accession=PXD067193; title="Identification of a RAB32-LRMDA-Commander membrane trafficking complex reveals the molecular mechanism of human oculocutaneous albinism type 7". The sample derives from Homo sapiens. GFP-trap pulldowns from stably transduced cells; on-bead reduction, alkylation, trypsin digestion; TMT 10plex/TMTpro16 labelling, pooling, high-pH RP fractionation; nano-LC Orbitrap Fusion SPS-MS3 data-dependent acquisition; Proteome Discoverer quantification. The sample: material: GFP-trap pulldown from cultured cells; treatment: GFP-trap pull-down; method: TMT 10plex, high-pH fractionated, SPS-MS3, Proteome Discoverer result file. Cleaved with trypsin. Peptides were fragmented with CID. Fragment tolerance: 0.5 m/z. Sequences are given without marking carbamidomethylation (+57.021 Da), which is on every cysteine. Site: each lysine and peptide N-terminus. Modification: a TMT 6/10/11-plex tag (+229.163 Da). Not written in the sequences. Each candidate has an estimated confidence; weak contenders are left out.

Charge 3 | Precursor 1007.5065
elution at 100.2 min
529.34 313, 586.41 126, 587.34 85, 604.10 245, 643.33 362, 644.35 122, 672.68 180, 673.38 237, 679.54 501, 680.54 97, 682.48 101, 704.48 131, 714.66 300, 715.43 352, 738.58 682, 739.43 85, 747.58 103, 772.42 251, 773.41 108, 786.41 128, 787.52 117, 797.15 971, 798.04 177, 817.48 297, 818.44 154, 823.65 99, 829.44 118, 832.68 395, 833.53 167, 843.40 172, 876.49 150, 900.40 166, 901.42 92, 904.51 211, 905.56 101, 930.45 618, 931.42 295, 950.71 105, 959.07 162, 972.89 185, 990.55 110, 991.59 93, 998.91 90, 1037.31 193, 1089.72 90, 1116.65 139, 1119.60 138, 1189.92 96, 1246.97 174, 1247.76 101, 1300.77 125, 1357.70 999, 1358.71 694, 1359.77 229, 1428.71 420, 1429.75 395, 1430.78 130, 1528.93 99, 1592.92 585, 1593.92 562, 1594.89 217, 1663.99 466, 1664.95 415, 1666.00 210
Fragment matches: y4 at 529.34, y5 +N at 643.33, y6 +E at 772.42, y7 +A at 843.40, y8 +S at 930.45, y10 +SV at 1116.65, y13 +PSG at 1357.70, y13++ at 679.54, y14 +A at 1428.71, y14++ at 714.66, b4 at 704.48, b5 +L at 817.48, b6 +S at 904.51, b8 +SQ at 1119.60, b12++ at 747.58, b13 +V at 1592.92, b13++ at 797.15, b14 +A at 1663.99, b14++ at 832.68, b20++ at 1089.72, b22++ +AE at 1189.92, b23++ +N at 1246.97, b14-H2O++ at 823.65, b19-H2O++ at 1037.31, y5 isotope at 644.35, y6 isotope at 773.41, b5 isotope at 818.44, b6 isotope at 905.56, y8 isotope at 931.42, y13 isotope at 1358.71, y14 isotope at 1429.75, b13 isotope at 1593.92, b14 isotope at 1664.95
Candidates: {"EMTLLSSQSSSLVAPSGSVSAENPEQR": 0.99}
Precursor error: +0.2 ppm | Matched intensity: 68% | Bond coverage: 13 of 26 | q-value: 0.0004 | Protein: Dynamin-binding protein (DNMBP, Q6XZF7) | Position in protein: 754-780 | Neutral mass: 3019.498 Da | Order taken from the database: E1-L4, S7-Q8, S9-L12, P15-G17, S18-V19, P24-R27